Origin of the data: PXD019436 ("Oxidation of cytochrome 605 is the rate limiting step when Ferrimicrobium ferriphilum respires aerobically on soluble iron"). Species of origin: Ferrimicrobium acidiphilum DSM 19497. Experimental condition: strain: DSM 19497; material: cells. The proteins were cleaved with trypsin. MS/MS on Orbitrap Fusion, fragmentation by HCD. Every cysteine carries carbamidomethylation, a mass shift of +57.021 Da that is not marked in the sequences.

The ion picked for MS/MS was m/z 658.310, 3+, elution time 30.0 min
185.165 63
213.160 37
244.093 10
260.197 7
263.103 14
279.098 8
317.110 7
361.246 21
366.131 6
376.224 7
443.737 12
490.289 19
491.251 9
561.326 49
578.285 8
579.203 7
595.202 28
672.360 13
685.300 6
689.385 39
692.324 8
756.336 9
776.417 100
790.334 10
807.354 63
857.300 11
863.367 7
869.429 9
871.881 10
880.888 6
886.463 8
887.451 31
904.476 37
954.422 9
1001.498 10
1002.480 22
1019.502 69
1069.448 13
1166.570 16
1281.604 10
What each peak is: y(2) +LK at 260.197, y(3) +T at 361.246, y(4) +E at 490.289, y(5) +A at 561.326, y(6) +Q at 689.385, y(7) +S at 776.417, y(8) +Q at 904.476, y(9) +D at 1019.502, y(10) +F at 1166.570, y(11) +D at 1281.604, y(15) 2+ at 880.888, b(2) +IV at 213.160, b(3) +Y at 376.224, b(4) +D at 491.251, b(5) +S at 578.285, b(6) +N at 692.324, b(7) +D at 807.354, b(8) +F at 954.422, b(9) +D at 1069.448, y(6)-NH3 at 672.360, y(8)-H2O at 886.463, y(8)-NH3 at 887.451, y(8)-H2O 2+ at 443.737, y(9)-H2O at 1001.498, y(9)-NH3 at 1002.480, y(15)-H2O 2+ at 871.881, b(7)-NH3 at 790.334, a(2) at 185.165, int DQ at 244.093, int DF at 263.103, int YD at 279.098, int DSN at 317.110, int YDS at 366.131
Proposed sequence: IVYDSNDFDQSQAETLK
Estimated confidence: 0.99
Modified residues: none
Monoisotopic mass: 1971.9062 Da
Bond coverage: 14 of 16
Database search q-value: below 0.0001
Taxon: Ferrimicrobium acidiphilum
Precursor neutral mass: 1971.908 Da
Peptide ends: one end was not made by the enzyme